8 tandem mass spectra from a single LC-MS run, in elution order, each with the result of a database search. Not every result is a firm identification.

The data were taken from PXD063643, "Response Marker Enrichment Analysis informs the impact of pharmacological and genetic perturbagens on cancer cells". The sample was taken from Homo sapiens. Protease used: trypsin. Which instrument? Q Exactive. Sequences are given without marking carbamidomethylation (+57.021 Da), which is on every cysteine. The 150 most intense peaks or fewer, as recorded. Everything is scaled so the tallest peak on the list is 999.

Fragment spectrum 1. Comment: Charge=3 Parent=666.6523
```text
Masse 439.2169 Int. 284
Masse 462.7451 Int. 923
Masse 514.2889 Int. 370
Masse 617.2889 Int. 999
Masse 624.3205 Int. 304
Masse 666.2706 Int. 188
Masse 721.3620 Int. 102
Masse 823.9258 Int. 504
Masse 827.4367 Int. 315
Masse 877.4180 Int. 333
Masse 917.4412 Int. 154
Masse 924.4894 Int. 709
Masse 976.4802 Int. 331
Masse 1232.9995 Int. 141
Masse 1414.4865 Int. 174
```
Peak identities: y5 (514.2889); y8 +GQQ (827.4367); y9 +P (924.4894); y9++ (462.7451); y16++ (823.9258); b9-H3PO4 (877.4180); b9-H3PO4++ (439.2169); b10-H3PO4 (976.4802)
Interpretation: SS[Phospho]PSARPPDVPGQQPQAAK
ID confidence: 60%
Other candidates: S[Phospho]SPSARPPDVPGQQPQAAK (confidence 25%)
These differ only in where the modification sits.

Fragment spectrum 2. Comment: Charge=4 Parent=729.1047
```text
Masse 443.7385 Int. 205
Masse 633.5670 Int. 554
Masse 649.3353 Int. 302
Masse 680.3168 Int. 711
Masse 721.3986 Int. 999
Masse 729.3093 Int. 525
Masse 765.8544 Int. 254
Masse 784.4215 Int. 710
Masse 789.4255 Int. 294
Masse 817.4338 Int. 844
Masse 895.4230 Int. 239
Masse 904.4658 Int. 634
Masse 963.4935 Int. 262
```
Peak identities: y13++ (721.3986); b7 (649.3353); b9 +PA (817.4338); b10 +S (904.4658); y15-H3PO4++ (784.4215); b10-H2O++ (443.7385)
Interpretation: GPGPRPSPASSQEGS[Phospho]PQLQHHSSGILPK
ID confidence: 55%

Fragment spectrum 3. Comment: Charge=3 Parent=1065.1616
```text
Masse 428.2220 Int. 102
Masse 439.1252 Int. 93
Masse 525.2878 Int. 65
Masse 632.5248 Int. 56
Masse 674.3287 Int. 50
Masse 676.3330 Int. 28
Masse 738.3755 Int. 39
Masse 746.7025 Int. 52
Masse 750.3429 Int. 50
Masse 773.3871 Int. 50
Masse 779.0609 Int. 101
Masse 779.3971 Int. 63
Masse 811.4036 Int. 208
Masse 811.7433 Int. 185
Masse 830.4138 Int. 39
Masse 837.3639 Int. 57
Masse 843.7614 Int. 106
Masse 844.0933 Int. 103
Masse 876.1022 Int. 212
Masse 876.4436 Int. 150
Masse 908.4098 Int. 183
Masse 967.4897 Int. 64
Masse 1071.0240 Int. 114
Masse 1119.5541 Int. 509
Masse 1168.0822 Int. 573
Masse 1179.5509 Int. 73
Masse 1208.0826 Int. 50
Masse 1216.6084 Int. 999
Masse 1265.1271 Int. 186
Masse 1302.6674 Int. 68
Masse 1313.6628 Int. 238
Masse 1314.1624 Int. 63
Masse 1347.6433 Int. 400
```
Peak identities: y8 (750.3429); y9 +S (837.3639); y10 +A (908.4098); y13 +ASI (1179.5509); y15 +PA (1347.6433); y15++ (674.3287); y16++ +K (738.3755); y18++ +PS (830.4138); y23++ (1071.0240); y24++ +P (1119.5541); y25++ +P (1168.0822); y26++ +P (1216.6084); y27++ +P (1265.1271); y28++ +P (1313.6628); b4 (439.1252); y17-NH3++ (773.3871); y26-NH3++ (1208.0826); y28++ 13C (1314.1624)
Interpretation: [Acetyl]-S[Phospho]SAAEPPPPPPPESAPSKPAASIASGGSNSSNK
ID confidence: 50%
Other candidates: [Acetyl]-SS[Phospho]AAEPPPPPPPESAPSKPAASIASGGSNSSNK (confidence 40%)
These differ only in where the modification sits.

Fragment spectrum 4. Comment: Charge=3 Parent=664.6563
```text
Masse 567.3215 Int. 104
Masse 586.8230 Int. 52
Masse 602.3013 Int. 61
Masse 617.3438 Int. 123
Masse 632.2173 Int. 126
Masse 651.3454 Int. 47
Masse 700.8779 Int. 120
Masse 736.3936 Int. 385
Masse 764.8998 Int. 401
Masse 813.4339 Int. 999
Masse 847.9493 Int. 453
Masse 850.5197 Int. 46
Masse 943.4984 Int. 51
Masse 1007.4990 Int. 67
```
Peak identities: y9++ (586.8230); y10++ +E (651.3454); y11++ +V (700.8779); y12++ +A (736.3936); y13++ +G (764.8998); y14++ +P (813.4339); y15-H3PO4++ (847.9493)
Interpretation: AQS[Phospho]PGAVEEILDRENKR
ID confidence: 90%
Matched intensity: 81%

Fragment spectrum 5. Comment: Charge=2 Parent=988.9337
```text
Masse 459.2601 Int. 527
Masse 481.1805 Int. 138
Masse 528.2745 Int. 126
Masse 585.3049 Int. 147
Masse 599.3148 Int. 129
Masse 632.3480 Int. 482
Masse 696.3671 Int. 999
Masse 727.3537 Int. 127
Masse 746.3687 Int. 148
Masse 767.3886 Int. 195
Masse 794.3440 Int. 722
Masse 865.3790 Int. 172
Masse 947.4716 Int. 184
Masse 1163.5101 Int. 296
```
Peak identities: y4 (459.2601); y7 +PAS[Phospho] (794.3440); y8 +A (865.3790); y5-H3PO4 (528.2745); y6-H3PO4 (599.3148); y7-H3PO4 (696.3671); y11-H3PO4 (1163.5101)
Interpretation: VLDTSSLT[Phospho]QSAPAS[Phospho]PTNK
ID confidence: 55%
Other candidates: VLDTSS[Phospho]LTQSAPAS[Phospho]PTNK (confidence 10%); VLDTSSLTQS[Phospho]APAS[Phospho]PTNK (confidence 10%); VLDTS[Phospho]SLTQSAPAS[Phospho]PTNK (confidence 5%)
These differ only in where the modification sits.

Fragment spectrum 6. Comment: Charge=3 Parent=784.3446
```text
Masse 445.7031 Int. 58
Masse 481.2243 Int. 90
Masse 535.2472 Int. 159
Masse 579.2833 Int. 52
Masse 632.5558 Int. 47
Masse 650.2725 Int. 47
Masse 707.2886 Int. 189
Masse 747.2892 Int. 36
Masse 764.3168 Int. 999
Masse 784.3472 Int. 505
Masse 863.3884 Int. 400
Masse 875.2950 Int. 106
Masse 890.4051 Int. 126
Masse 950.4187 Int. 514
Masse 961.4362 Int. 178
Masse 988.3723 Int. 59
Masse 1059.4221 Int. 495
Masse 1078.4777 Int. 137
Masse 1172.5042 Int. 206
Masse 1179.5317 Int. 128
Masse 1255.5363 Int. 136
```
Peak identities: y5 (535.2472); y6 +D (650.2725); y7 +G (707.2886); y8 +G (764.3168); y9 +V (863.3884); y10 +S (950.4187); y11 +Q (1078.4777); y12 +T (1179.5317); b7 (875.2950); b8 +L (988.3723); b9 +A (1059.4221); b10 +L (1172.5042); y8-NH3 (747.2892); b8-H3PO4 (890.4051); b8-H3PO4++ (445.7031); b9-H3PO4 (961.4362); b9-H3PO4++ (481.2243); b11-H2O (1255.5363); p+++ (784.3472)
Interpretation: DHT[Phospho]PSQELALTQSVGGDSSADR
ID confidence: 70%
Other candidates: DHTPS[Phospho]QELALTQSVGGDSSADR (confidence 30%)
These differ only in where the modification sits.

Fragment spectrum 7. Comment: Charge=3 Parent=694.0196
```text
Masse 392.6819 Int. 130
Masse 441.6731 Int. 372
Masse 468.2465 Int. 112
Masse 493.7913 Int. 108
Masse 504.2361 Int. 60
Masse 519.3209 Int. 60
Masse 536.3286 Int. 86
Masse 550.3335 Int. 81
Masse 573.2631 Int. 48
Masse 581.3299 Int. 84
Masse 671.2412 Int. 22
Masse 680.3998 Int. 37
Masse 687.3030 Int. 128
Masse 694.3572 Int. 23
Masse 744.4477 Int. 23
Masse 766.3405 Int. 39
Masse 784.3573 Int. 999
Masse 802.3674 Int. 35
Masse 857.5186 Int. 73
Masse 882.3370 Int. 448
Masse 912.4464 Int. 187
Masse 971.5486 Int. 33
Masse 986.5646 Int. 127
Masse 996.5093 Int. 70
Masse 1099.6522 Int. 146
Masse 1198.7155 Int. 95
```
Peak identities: y4 (504.2361); y5 +S[Phospho] (671.2412); y7 +PN (882.3370); y7++ (441.6731); b4 (519.3209); b6 +PQ (744.4477); b7 +L (857.5186); b8 +E (986.5646); b8++ (493.7913); b9 +I (1099.6522); b9++ (550.3335); b10 +V (1198.7155); y5-H3PO4 (573.2631); y6-H3PO4 (687.3030); y7-H3PO4 (784.3573); y7-H3PO4++ (392.6819); y9-H3PO4 (996.5093); int PQLE (468.2465); int PQLEI (581.3299); int PQLEIV (680.3998)
Interpretation: KYKVPQLEIVPNS[Phospho]AEER
ID confidence: 99%
Matched intensity: 89%

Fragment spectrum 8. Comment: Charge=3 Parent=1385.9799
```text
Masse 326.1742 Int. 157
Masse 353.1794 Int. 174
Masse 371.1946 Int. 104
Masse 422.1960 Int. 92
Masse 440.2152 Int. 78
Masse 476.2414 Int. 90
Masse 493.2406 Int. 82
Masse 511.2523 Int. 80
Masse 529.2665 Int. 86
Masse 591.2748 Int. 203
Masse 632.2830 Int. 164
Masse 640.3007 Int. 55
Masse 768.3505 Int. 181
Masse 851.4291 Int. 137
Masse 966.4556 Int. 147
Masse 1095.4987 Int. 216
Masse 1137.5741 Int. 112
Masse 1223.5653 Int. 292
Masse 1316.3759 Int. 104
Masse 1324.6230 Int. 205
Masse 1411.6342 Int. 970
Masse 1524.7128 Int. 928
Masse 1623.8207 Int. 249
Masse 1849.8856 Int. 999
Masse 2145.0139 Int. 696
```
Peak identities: y4 (476.2414); y5 +D (591.2748); y7 +LF (851.4291); y8 +D (966.4556); y9 +E (1095.4987); y10 +Q (1223.5653); y11 +T (1324.6230); y12 +S (1411.6342); y13 +L (1524.7128); y16 +PEV (1849.8856); b3 +EQL (371.1946); b5 +SA (529.2665); y19-H3PO4 (2145.0139); b3-H2O (353.1794); b4-H2O (440.2152); b5-H2O (511.2523); b6-NH3 (640.3007); b7-H2O (768.3505); int PEV (326.1742)
Interpretation: EQLSAQELMESGLQIQKS[Phospho]PEPEVLSTQEDLFDQSNK
ID confidence: 75%
Other candidates: EQLSAQELMES[Phospho]GLQIQKSPEPEVLSTQEDLFDQSNK (confidence 10%)
These differ only in where the modification sits.